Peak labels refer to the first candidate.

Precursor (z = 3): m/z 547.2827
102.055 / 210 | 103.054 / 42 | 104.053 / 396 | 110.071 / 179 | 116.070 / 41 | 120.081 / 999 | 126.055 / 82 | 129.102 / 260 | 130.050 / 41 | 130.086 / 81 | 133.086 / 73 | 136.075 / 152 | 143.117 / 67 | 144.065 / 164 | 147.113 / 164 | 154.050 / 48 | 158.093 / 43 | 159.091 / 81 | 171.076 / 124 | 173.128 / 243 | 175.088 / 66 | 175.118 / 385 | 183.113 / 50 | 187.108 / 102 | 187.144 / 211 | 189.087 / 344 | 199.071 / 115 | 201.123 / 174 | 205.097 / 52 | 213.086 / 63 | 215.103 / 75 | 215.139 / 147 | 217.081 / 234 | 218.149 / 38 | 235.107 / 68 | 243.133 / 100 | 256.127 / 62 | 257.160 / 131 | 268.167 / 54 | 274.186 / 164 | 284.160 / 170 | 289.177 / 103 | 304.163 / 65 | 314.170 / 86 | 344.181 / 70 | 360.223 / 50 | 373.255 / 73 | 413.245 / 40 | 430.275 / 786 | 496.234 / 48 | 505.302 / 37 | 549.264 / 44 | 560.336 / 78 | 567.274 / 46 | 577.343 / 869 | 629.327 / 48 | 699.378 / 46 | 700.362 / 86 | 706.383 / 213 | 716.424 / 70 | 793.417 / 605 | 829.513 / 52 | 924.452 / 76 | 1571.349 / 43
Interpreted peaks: {"y1 +R": 175.118, "y2 +V": 274.186, "y3 +V": 373.255, "y4 +G": 430.275, "y5 +F": 577.343, "y5++": 289.177, "y6 +E": 706.383, "y7 +S": 793.417, "y8 +M": 924.452, "b2 +LS": 201.123, "y1-NH3": 158.093, "y2-NH3": 257.160, "y4-NH3": 413.245, "b2-H2O": 183.113, "b3-H2O": 284.160, "a2": 173.128, "int(ST-H2O)": 171.076, "int(TL-CO)": 187.144, "int(ST)": 189.087, "int(SE-H2O)": 199.071, "int(FG)": 205.097, "int(TL)": 215.139, "int(SE)": 217.081, "int(LE)": 243.133, "int(FGV)": 304.163, "int(TLE)": 344.181, "E immonium": 102.055, "M immonium": 104.053, "F immonium": 120.081}
Hits:
  LSTLETAMSEFGVVR | 99%
Modified residues: none; Molecular formula: C71H118N18O24S; Calculated monoisotopic mass: 1638.8287 Da; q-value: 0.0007; Protein match: Lon protease homolog, mitochondrial (PIM1, A0AAV5QSQ4); Residues the ladder does not order: L1-S2, T3-A7

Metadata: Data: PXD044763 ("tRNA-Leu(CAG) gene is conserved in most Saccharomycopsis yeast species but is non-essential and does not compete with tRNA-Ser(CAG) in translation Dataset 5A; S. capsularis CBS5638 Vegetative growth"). The material is from Saccharomycopsis capsularis. Conditions of this sample: strain: CBS5638; material: cells; time: 3 days (vegetative growth); medium: YPD agar. Enzyme: trypsin. Acquisition instrument: Q Exactive. Fragments with a clear isotope pattern were recalculated as singly charged ions.